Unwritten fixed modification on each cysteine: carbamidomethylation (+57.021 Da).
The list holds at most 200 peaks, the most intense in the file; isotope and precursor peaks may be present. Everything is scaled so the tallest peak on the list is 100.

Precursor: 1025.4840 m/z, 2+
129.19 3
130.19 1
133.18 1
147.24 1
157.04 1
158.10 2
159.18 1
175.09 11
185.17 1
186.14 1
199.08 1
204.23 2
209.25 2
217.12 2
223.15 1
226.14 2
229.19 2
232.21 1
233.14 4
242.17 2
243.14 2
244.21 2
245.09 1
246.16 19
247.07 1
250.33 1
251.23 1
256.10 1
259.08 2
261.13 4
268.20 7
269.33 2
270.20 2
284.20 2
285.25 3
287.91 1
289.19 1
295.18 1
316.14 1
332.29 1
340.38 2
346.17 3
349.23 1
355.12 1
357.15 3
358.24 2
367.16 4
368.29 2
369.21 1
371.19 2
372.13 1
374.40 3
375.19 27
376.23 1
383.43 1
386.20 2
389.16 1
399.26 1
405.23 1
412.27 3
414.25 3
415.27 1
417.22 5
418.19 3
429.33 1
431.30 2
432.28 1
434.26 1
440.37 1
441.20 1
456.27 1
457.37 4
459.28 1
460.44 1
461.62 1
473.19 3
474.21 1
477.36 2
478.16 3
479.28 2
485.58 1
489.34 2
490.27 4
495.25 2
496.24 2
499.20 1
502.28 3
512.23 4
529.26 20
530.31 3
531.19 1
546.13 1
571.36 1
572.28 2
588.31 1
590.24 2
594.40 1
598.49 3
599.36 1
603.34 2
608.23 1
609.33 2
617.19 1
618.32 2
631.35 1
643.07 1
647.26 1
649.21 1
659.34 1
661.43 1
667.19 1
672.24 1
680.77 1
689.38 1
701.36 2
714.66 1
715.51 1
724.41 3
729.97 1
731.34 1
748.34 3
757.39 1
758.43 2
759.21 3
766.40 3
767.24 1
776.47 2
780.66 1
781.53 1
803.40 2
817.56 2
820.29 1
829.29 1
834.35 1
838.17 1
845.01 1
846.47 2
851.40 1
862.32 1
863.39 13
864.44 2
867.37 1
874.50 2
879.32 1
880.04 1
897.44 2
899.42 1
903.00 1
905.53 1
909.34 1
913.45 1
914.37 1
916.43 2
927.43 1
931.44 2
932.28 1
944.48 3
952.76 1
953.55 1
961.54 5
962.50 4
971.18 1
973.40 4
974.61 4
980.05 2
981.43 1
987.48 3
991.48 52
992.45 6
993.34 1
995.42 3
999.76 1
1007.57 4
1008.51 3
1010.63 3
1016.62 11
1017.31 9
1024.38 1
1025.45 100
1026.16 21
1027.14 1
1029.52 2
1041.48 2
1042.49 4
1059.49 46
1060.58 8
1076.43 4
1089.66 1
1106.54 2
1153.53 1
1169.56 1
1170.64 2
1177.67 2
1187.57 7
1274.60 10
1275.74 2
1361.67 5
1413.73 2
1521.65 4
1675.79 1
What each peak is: 991.48 is y8 | 1059.49 is b9 | 375.19 is y3 | 529.26 is b4 | 246.16 is y2 | 863.39 is y7 | 175.09 is y1 | 1016.62 is p-18^2+ | 1274.60 is y11 | 1017.31 is p-17^2+ | 1060.58 is b9 isotope | 1187.57 is b10 | 268.20 is b2-17 | 992.45 is y8 isotope | 1361.67 is y12 | 961.54 is y16^2+ | 1042.49 is b9-17 | 490.27 is y4 | 1521.65 is y13 | 512.23 is b4-17 | 944.48 is b8 | 285.25 is b2 | 530.31 is b4 isotope | 357.15 is y3-18 | 414.25 is b3 | 766.40 is y6 | 759.21 is b6-17 | 864.44 is y7 isotope | 603.34 is y5 | 158.10 is y1-17 | 1177.67 is y10 | 1041.48 is b9-18 | 386.20 is a3 | 1106.54 is y9 | 1275.74 is y11 isotope | 689.38 is b5 | 672.24 is b5-17 | 1675.79 is b14 | 767.24 is y6 isotope | 927.43 is b8-17 | 376.23 is y3 isotope | 1169.56 is b10-18
Proposed sequence: KREDCSPADKPYIDEAR
Match probability: 0.99
Mods: only the fixed ones
Formula: C85H136N26O31S
Calculated mass: 2048.9586 Da
Precursor mass error: -2.5 ppm
Matched intensity: 45%
Cleavages seen: 16 of 16
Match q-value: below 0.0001
From protein: Carboxymethylenebutenolidase homolog (CMBL, Q96DG6)
Position in protein: 218-234
Organism: Homo sapiens
Precursor neutral mass: 2048.953 Da
Order not shown by the fragments: none

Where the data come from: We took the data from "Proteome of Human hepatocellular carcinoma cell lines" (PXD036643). Sample organism: Homo sapiens. Recorded for this sample: run type: fraction series; strain: HCCLM3; material: cultured cells; health: hepatocellular carcinoma; medium: DMEM with 10% fetal bovine serum; extract: whole-cell lysate tryptic peptides, high-pH reversed-phase fractionated; fraction: 1. The peptides come from proteins digested with trypsin. Tandem mass spectra were obtained on Q Exactive HF by means of HCD fragmentation. Low-resolution MS/MS; allow 0.5 m/z on fragment masses.